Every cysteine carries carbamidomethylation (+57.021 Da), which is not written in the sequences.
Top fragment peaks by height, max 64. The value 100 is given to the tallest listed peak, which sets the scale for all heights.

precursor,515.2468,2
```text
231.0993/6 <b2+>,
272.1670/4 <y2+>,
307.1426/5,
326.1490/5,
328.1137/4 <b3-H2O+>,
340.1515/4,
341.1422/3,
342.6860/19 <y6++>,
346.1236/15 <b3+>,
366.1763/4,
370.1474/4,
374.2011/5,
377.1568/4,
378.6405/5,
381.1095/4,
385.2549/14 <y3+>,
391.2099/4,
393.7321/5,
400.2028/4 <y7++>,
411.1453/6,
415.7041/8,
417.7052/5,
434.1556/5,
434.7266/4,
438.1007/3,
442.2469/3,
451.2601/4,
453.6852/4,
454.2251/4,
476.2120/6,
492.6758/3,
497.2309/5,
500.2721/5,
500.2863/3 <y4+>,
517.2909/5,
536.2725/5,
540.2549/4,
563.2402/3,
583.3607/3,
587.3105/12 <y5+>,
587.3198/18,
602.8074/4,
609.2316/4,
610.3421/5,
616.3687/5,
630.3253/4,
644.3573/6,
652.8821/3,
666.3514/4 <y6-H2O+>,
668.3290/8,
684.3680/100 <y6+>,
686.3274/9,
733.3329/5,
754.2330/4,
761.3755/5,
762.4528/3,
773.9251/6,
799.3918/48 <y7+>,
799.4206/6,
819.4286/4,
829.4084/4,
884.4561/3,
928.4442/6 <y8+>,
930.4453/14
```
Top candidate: TEDPSDLPR
Match confidence: 99%
Alternatives: none found
PTMs: none
Chemical formula: C42H68N12O18
Intensity explained: 48%
Backbone bonds with an ion: 7 of 8
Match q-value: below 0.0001
Protein's organism: Caulobacter vibrioides
Neutral mass: 1028.479 Da

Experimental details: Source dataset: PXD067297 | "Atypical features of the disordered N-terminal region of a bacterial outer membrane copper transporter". Biological source: Caulobacter vibrioides NA1000. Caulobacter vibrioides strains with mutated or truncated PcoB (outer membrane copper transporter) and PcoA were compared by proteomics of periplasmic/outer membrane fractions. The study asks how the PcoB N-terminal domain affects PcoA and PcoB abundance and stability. Recorded for this sample: strain: NA1000; medium: PYE. Cleaved with trypsin. The experiment used timsTOF Pro as its mass spectrometer.